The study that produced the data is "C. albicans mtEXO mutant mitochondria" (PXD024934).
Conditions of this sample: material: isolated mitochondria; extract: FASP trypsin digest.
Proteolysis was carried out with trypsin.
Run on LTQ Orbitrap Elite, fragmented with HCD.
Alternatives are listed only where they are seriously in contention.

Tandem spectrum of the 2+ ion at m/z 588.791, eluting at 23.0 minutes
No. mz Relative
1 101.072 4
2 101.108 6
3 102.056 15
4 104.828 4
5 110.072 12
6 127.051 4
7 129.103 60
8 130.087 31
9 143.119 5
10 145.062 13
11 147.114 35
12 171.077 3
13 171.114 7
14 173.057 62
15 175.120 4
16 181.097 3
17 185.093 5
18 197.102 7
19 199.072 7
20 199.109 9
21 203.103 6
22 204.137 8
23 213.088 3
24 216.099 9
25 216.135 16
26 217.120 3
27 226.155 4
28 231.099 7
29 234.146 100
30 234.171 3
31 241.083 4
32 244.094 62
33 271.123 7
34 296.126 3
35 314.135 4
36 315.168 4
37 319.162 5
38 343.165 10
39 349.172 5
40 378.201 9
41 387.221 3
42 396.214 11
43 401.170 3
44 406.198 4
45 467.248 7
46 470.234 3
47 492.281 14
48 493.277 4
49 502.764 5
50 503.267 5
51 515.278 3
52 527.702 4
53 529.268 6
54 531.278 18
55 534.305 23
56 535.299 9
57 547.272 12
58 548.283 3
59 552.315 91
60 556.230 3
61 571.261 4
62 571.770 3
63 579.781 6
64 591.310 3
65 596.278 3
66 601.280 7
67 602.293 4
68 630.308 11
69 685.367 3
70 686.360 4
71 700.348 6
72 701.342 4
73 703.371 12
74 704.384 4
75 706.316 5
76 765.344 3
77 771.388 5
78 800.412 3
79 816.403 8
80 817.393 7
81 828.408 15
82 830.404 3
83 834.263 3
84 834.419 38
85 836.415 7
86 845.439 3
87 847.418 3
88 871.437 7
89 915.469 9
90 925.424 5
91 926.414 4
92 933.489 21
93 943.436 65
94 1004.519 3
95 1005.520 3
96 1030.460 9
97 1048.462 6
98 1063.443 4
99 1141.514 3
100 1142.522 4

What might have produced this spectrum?
DGAVMRPTDSK
Chance of being right: 99%

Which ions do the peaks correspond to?
y1+ at 147.114 | y2+ at 234.146 | y3+ at 349.172 | y5+ at 547.272 | y6+ at 703.371 | y7+ at 834.419 | y8+ at 933.489 | y8++ at 467.248 | y9+ at 1004.519 | y9++ at 502.764 | y10++ at 531.278 | b2+ at 173.057 | b3+ at 244.094 | b4+ at 343.165 | b6+ at 630.308 | b8+ at 828.408 | b9+ at 943.436 | b10+ at 1030.460 | y1-H2O+ at 129.103 | y1-NH3+ at 130.087 | y2-H2O+ at 216.135 | y2-NH3+ at 217.120 | y5-H2O+ at 529.268 | y6-H2O+ at 685.367 | y7-H2O+ at 816.403 | y7-NH3+ at 817.393 | y8-H2O+ at 915.469 | b8-NH3++ at 406.198 | b9-H2O+ at 925.424 | b9-NH3+ at 926.414 | a2+ at 145.062 | a3+ at 216.099 | a4+ at 315.168 | a8+ at 800.412 | parent-H2O++ at 579.781 | internal AV-CO at 143.119 | internal AV at 171.114 | internal PT-H2O at 181.097 | internal PT at 199.109 | internal PTD-H2O at 296.126 | internal PTD at 314.135 | internal VMR at 387.221 | internal PTDS at 401.170 | K immonium at 101.108 | y9++ M+1 at 503.267 | y9+ M+1 at 1005.520

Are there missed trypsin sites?
Missed cleavages: none.

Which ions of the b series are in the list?
b2, b3, b4, b6, b8, b9 and b10.

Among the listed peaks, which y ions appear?
y1, y2, y3, y5, y6, y7, y8, y9 and y10.